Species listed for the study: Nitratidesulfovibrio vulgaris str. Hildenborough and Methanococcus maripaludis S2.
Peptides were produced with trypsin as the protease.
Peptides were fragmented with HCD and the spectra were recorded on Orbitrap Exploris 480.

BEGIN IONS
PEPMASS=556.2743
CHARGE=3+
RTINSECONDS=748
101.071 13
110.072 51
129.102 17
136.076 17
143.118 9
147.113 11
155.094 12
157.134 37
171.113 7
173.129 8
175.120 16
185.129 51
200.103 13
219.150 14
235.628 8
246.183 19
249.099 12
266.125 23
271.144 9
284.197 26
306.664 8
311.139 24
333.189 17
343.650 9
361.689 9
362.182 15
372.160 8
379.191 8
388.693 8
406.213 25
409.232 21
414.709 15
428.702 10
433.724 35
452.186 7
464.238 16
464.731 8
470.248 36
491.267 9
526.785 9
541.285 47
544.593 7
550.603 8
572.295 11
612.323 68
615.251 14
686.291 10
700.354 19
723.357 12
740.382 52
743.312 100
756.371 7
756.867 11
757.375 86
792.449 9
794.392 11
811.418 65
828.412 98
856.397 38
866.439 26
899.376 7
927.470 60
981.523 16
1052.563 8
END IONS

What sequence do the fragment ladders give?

The neutral mass of the precursor (m/z 556.2743, 3+) is 1665.801 Da.

The y series goes from the C-terminus, and its starting value is water plus a proton (19.018):
y1 175.120: +156.102 = R
y3 333.189: +158.069 = tentatively A + S, or G + T, order unknown
y4 470.248: +137.059 = H
y5 541.285: +71.037 = A
y6 612.323: +71.038 = A
y7 740.382: +128.059 = Q
y8 811.418: +71.036 = A
y10 981.523: +170.105 = tentatively A + V, or G + L/I, order unknown
y11 1052.563: +71.040 = A
The last y ion falls 614.25 short of MH+, which corresponds to a gap that this step does not resolve

b ladder as read from the N-terminus, with a proton (1.007) as the base:
b2 266.125: +265.118 = tentatively H + Q, order unknown
b ion 452.186: +186.061 = tentatively W, or A + D, or E + G, order unknown
b ion 615.251: +163.065 = Y
b ion 686.291: +71.040 = A
b ion 743.312: +57.021 = G
b ion 856.397: +113.085 = L/I

Reading, N- to C-terminus: <gap 265.118><gap 186.061>YAGLAQAAH<gap 158.069>R (unresolved stretches are given as masses). Leu and Ile weigh the same, so both are written L.

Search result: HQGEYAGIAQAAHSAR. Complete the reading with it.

265.118 Da is HQ, whose residues add up to 265.117.
186.061 Da is GE, whose residues add up to 186.064.
158.069 Da is SA, whose residues add up to 158.069.
Total: 1665.797 Da calculated, 1665.801 Da from the precursor.

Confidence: 0.99
Matched peaks:
175.120	y1
333.189	y3
470.248	y4
235.628	y4²⁺
541.285	y5
271.144	y5²⁺
612.323	y6
306.664	y6²⁺
740.382	y7
811.418	y8
406.213	y8²⁺
981.523	y10
491.267	y10²⁺
1052.563	y11
526.785	y11²⁺
266.125	b2
452.186	b4
615.251	b5
686.291	b6
343.650	b6²⁺
743.312	b7
372.160	b7²⁺
856.397	b8
428.702	b8²⁺
723.357	y7-NH3
361.689	y7-H2O²⁺
362.182	y7-NH3²⁺
794.392	y8-NH3
756.371	y15-H2O²⁺
756.867	y15-NH3²⁺
249.099	b2-NH3
550.603	precursor-NH3³⁺
143.118	int. GI-CO
157.134	int. IA-CO
171.113	int. GI
185.129	int. IA
200.103	int. AQ
101.071	imm(Q)
110.072	imm(H)
136.076	imm(Y)